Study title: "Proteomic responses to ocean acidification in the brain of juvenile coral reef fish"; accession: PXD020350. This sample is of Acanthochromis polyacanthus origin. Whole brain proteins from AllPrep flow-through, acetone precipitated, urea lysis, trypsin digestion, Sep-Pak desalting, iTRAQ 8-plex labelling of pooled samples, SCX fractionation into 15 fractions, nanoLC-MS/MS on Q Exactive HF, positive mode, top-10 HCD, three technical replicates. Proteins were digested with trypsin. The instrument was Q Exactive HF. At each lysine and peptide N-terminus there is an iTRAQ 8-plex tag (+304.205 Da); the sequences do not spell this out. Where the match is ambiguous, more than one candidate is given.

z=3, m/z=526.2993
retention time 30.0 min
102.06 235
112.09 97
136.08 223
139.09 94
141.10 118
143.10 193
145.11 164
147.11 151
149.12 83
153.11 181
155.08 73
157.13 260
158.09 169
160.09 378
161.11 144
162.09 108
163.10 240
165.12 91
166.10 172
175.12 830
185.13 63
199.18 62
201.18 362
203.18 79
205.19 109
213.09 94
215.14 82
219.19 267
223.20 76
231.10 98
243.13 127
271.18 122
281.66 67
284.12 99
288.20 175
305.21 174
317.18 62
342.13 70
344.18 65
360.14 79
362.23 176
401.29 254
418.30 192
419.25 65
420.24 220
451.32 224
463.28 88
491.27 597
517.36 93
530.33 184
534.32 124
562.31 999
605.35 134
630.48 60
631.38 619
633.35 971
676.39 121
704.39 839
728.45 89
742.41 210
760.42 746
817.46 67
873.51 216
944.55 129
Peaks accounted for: 175.12 (y1) | 288.20 (y2) | 401.29 (y3) | 530.33 (y4) | 631.38 (y5) | 760.42 (y6) | 873.51 (y7) | 944.55 (y8) | 362.23 (b1) | 491.27 (b2) | 562.31 (b3) | 633.35 (b4) | 704.39 (b5) | 817.46 (b6) | 158.09 (y1-NH3) | 271.18 (y2-NH3) | 742.41 (y6-H2O) | 463.28 (a2) | 534.32 (a3) | 605.35 (a4) | 676.39 (a5) | 157.13 (AI-CO internal) | 185.13 (AI internal) | 213.09 (ET-H2O internal) | 215.14 (IE-CO internal) | 231.10 (ET internal) | 243.13 (IE internal) | 342.13 (ETE-H2O internal) | 344.18 (IET internal) | 360.14 (ETE internal) | 102.06 (imm E) | 112.09 (imm R-NH3) | 305.21 (tag ion)
Candidate peptides: {"GEAAAIETELLR": "confident, 99%"}
PTMs: only the fixed ones | Precursor mass error: -0.9 ppm | Explained intensity: 67% | Measured neutral mass: 1575.876 Da | Residues whose order the peaks leave open: none